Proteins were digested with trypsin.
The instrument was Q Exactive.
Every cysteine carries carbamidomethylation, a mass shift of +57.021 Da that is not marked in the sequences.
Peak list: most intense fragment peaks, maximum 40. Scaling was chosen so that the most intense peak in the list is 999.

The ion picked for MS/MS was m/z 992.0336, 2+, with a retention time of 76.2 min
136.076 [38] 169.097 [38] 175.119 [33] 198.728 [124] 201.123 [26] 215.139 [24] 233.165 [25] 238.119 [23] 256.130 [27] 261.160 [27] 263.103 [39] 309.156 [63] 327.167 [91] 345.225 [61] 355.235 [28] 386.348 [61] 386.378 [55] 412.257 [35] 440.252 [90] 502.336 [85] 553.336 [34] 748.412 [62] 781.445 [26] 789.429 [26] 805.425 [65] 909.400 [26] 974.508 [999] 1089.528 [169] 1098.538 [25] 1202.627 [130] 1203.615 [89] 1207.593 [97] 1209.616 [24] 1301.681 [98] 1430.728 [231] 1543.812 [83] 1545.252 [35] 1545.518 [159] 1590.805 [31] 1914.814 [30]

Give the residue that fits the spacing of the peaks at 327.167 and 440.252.
Here the gap is 113.085, a match for leucine or isoleucine (L/I) with its residue mass of 113.084.

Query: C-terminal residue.
Arginine, R.

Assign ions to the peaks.
  175.119 y1 +R
  748.412 y6
  974.508 y8 +PE
  1089.528 y9 +D
  1202.627 y10 +L
  1301.681 y11 +V
  1430.728 y12 +E
  1543.812 y13 +L
  169.097 b2 +PA
  256.130 b3 +S
  327.167 b4 +A
  440.252 b5 +L
  553.336 b6 +L
  781.445 b8 +EV
  238.119 b3-H2O
  309.156 b4-H2O
  412.257 a5

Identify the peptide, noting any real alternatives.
{"PASALLEVLDPEQNIAFR": 0.99}

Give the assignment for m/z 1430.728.
m/z 1430.728 represents y12, namely the last 12 residues (EVLDPEQNIAFR), charge 1+.

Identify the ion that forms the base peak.
The peak at m/z 974.508 belongs to y8, i.e. the last 8 residues (PEQNIAFR), charge 1+.

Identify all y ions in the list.
y1, y6, y8, y9, y10, y11, y12 and y13.